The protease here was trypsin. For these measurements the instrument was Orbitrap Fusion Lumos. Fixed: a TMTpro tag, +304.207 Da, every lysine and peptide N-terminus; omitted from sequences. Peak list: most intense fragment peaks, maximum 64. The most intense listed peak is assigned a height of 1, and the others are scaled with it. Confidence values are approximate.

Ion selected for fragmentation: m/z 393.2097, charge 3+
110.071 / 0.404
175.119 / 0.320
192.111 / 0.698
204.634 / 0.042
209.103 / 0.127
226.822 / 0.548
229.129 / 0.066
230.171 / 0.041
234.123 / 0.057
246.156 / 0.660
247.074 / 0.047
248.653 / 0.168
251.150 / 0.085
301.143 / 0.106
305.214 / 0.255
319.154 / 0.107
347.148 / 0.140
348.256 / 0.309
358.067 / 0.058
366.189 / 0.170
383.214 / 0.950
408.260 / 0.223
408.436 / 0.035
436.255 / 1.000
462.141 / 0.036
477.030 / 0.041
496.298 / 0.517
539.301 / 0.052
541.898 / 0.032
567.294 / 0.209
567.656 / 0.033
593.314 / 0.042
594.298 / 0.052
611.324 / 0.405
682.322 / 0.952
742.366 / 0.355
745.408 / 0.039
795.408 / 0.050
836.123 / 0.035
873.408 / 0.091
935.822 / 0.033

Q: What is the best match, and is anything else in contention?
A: MMDLHAR - 99%

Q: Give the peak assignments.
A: 175.12 [y1] | 246.16 [y2] | 383.21 [y3] | 192.11 [y3++] | 496.30 [y4] | 248.65 [y4++] | 611.32 [y5] | 742.37 [y6] | 436.26 [b1] | 567.29 [b2] | 682.32 [b3] | 795.41 [b4] | 229.13 [y2-NH3] | 366.19 [y3-NH3] | 593.31 [y5-H2O] | 594.30 [y5-NH3] | 408.26 [a1] | 539.30 [a2] | 209.10 [internal HA] | 247.07 [internal MD] | 251.15 [internal LH] | 110.07 [H immonium] | 305.21 [cleaved tag]

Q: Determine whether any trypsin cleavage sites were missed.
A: None present.